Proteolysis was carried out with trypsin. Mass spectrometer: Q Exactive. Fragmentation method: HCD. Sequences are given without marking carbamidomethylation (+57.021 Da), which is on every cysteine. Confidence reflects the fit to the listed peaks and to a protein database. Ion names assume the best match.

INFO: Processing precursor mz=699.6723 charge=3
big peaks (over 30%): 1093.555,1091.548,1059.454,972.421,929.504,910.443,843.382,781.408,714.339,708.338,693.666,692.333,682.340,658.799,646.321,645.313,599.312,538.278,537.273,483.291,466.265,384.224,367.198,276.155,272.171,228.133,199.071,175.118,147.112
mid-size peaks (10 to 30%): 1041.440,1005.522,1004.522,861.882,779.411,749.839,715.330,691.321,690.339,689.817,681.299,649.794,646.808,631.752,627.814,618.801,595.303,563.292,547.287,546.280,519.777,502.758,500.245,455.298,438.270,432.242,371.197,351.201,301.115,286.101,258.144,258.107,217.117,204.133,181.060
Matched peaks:
714.34: b6+
972.42: b8+
910.44: y8+
692.33: y12++
781.41: y7+
682.34: y6+
843.38: b7+
693.67: p-H2O+++
599.31: b5+
1059.45: b9+
147.11: y1+
658.80: b11++
708.34: b12++
276.16: y2+
563.29: y10++
258.14: y2-H2O+
500.25: b4+
1041.44: b9-H2O+
595.30: y5+
649.79: b11-H2O++
371.20: b3+
627.81: y11++
519.78: y9++
861.88: b15++
432.24: y4+
749.84: y13++
618.80: y11-H2O++
Possible identities:
* RVDEVN(+0.98)EESKEVSYGVEK (99%)
PTMs: deamidation on N6 | Formula: C88H141N23O36 | Bond coverage: 15 of 17 | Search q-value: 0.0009 | Neutral mass: 2095.995 Da | Residues whose order the peaks leave open: R1-D3